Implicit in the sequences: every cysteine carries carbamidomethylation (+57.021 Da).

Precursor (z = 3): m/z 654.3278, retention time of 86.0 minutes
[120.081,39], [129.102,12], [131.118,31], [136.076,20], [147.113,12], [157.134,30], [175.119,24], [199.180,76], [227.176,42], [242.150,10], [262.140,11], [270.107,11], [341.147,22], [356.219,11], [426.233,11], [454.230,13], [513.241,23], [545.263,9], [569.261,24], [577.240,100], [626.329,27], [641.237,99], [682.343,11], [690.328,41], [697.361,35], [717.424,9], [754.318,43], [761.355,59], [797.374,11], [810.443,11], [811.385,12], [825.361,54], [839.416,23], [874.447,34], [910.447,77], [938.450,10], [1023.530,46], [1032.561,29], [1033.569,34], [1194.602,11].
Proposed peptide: LLEVDPDGAILAIGDM[Oxidation]M[Oxidation]R
Chance of being right: 99%
Other contenders: none
Modifications: oxidation on M16 and oxidation on M17
Calculated monoisotopic mass: 1959.9646 Da
Error: -1.5 ppm
Matched intensity: 61%
Backbone bonds with an ion: 9 of 17
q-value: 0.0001
Protein: Acyl-[acyl-carrier-protein] desaturase (LOC101250561, A0A3Q7IQC4)
Location: 273-290
Taxon: Solanum lycopersicum
Neutral mass: 1959.962 Da
Order taken from the database: V4-G8, G14-M17
Assignments: 175.119 y1, 199.180 a2, 227.176 b2, 242.150 GAI internal, 270.107 PDG internal, 341.147 PDGA internal, 356.219 b3, 454.230 PDGAI internal, 577.240 y5-CH4SO, 641.237 y5, 690.328 y6-CH4SO, 754.318 y6, 825.361 y7, 839.416 b8, 874.447 y8-CH4SO, 910.447 b9, 938.450 y8, 1023.530 b10

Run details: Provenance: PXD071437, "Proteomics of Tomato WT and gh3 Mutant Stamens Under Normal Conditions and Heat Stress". Sample from Solanum lycopersicum. Sample conditions: strain: Micro-Tom; material: stamens from 10 mm floral buds. Cleavage enzyme: trypsin. Acquisition was done on Q Exactive.